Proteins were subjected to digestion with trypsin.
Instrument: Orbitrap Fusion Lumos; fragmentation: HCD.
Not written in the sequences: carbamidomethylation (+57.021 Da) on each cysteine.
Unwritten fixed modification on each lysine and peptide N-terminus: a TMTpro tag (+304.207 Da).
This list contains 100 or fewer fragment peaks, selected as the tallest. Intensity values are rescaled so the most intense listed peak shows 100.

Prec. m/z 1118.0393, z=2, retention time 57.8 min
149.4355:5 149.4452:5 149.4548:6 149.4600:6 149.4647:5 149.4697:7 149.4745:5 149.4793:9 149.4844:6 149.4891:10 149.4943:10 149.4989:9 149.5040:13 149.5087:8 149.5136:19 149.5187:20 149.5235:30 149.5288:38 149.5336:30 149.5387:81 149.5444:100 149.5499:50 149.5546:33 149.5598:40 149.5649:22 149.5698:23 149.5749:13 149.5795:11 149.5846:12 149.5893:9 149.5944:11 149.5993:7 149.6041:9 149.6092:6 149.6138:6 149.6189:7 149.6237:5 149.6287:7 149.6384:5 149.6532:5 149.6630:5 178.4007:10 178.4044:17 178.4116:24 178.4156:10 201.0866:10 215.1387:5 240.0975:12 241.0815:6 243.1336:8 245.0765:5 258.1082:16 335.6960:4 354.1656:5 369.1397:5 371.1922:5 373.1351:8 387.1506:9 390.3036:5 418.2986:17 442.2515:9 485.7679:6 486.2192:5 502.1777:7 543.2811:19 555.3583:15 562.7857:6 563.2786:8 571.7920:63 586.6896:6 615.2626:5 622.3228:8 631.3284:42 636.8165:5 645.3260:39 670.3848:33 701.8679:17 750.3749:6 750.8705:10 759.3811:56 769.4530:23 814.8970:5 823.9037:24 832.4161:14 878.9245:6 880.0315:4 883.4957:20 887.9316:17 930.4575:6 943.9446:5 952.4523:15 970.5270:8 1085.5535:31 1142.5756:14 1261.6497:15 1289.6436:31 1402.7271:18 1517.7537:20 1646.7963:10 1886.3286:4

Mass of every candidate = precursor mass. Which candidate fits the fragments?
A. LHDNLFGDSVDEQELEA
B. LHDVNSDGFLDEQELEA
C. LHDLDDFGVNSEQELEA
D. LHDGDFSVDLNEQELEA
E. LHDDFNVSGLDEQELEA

Select B (LHDVNSDGFLDEQELEA).

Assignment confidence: secure, 99%
Matched peaks:
- 571.79: b8++
- 759.38: b11++
- 645.33: b9++
- 670.38: b3
- 1085.55: b7
- 1289.64: b9
- 823.90: b12++
- 769.45: b4
- 1517.75: b11
- 883.50: b5
- 1402.73: b10
- 887.93: b13++
- 701.87: b10++
- 418.30: b1
- 952.45: b14++
- 555.36: b2
- 1261.65: a9
- 1142.58: b8
- 1646.80: b12
- 750.87: b11-NH3++
- 201.09: y2-H2O
- 387.15: internal EQE
- 970.53: b6
- 563.28: b8-NH3++
- 373.14: internal DEQ
- 502.18: internal DEQE
- 562.79: b8-H2O++
- 750.37: b11-H2O++
- 878.92: b13-H2O++
- 390.30: a1
- 814.90: b12-H2O++
- 371.19: internal QEL
- 636.82: b9-NH3++
- 943.94: b14-NH3++
- 369.14: internal EQE-H2O
- 486.22: internal LDEQ